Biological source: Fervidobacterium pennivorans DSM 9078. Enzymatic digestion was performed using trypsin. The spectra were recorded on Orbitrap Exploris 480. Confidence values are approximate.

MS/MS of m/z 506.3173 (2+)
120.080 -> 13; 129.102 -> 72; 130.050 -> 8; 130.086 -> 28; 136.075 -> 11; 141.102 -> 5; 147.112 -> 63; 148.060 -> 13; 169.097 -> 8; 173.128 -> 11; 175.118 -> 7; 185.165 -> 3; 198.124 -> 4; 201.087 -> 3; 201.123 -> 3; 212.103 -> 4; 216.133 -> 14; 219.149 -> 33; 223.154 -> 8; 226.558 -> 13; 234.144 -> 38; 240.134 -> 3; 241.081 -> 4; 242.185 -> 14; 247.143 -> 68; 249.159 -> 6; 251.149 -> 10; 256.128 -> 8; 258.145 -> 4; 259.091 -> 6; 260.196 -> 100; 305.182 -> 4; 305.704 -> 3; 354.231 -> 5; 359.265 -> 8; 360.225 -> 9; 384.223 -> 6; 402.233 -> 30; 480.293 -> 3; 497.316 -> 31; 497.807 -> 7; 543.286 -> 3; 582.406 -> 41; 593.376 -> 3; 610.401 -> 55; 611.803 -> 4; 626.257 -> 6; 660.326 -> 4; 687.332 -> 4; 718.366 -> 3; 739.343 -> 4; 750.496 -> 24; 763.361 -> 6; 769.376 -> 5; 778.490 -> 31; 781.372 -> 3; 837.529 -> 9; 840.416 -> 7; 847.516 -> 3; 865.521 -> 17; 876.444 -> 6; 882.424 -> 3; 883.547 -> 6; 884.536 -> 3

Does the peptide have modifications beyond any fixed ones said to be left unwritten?
No, none.

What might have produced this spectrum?
RIINIPASK
Confidence in the match: 0.99

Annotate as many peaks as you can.
ion	m/z
y1-18	129.10
y1-17	130.09
y1	147.11
y2-18	216.13
y2	234.14
internal PAS	256.13
y3	305.18
b5^2+	305.70
b6^2+	354.23
y4-18	384.22
y4	402.23
b4-17	480.29
b4	497.32
parent-17^2+	497.81
a5	582.41
b5-17	593.38
b5	610.40
a7	750.50
b7	778.49
a8	837.53
b8-18	847.52
b8	865.52
Probable co-eluting peptide: HLMDELQK/2 at m/z 507.26, with b2 251.15, b5 626.26, b6 739.34, y6 763.36, y7 876.44